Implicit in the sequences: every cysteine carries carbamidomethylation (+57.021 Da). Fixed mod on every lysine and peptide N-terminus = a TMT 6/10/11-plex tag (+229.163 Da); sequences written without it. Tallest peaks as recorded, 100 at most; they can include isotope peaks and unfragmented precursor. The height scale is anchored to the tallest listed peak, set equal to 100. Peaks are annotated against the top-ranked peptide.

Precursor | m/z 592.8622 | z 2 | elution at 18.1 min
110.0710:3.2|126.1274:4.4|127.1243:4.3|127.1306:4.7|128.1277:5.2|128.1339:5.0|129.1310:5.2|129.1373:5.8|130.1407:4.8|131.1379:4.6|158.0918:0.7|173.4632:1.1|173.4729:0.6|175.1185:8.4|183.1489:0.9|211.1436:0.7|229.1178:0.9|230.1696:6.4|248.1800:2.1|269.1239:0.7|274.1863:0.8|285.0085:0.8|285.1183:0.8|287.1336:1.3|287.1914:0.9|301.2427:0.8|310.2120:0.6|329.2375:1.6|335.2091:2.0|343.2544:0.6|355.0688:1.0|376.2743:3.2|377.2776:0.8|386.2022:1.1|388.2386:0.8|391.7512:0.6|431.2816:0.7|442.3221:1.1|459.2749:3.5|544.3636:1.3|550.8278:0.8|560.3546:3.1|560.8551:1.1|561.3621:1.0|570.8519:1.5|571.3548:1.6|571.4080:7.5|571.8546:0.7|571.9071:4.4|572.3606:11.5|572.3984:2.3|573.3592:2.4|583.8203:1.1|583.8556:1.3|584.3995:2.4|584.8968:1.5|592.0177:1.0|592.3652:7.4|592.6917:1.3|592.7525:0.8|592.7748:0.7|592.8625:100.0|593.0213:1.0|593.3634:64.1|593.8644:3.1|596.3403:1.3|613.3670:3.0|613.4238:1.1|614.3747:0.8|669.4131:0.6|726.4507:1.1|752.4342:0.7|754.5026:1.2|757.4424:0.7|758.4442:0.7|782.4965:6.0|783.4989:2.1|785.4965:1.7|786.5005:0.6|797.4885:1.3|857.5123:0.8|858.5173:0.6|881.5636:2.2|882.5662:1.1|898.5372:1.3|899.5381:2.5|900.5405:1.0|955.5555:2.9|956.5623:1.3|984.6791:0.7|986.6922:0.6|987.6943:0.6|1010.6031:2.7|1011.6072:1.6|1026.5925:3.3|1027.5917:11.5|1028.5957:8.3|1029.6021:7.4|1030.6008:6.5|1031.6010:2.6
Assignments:
ion	m/z
y1 +R	175.1185
y5	613.3670
y6 +L	726.4507
y7 +A	797.4885
y8 +T	898.5372
b1 +G	287.1914
b2 +T	388.2386
b3 +A	459.2749
b4 +L	572.3606
b5 +P	669.4131
b6 +I	782.4965
b7 +V	881.5636
b8 +E	1010.6031
y1-NH3	158.0918
y2-NH3	287.1336
y3-NH3	386.2022
y5-NH3	596.3403
a3	431.2816
a4	544.3636
a6	754.5026
parent-H2O++	583.8556
parent++	592.8625
int PIV	310.2120
tag ion	230.1696
tag reporter	126.1274
tag reporter	127.1243
tag reporter	127.1306
tag reporter	128.1277
tag reporter	128.1339
tag reporter	129.1310
tag reporter	129.1373
tag reporter	130.1407
tag reporter	131.1379
b4 13C	573.3592
parent++ 13C	593.3634
parent++ 13C2	593.8644
y5 13C	614.3747
b6 13C	783.4989
b7 13C	882.5662
b8 13C	1011.6072
Putative IDs: {"GTALPIVER": "near certain, 99%"}
Precursor mass error: -2.5 ppm
Matched intensity: 70%
Cleavages seen: 8 of 8
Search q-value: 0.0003
From protein: PH domain-containing protein (CTHT_0043960, G0S8Z2)
Taxon: Chaetomium thermophilum

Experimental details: Sample source (organism): Thermochaetoides thermophila. Sample conditions: strain: CGMCC 3.17990; material: mycelium; medium: CCM medium; time: 3 days growth; temperature: 30, 50 and 55 °C mixed in one TMT set; fraction: 6. Protease used: trypsin. Recorded with HCD fragmentation (instrument: Q Exactive Plus).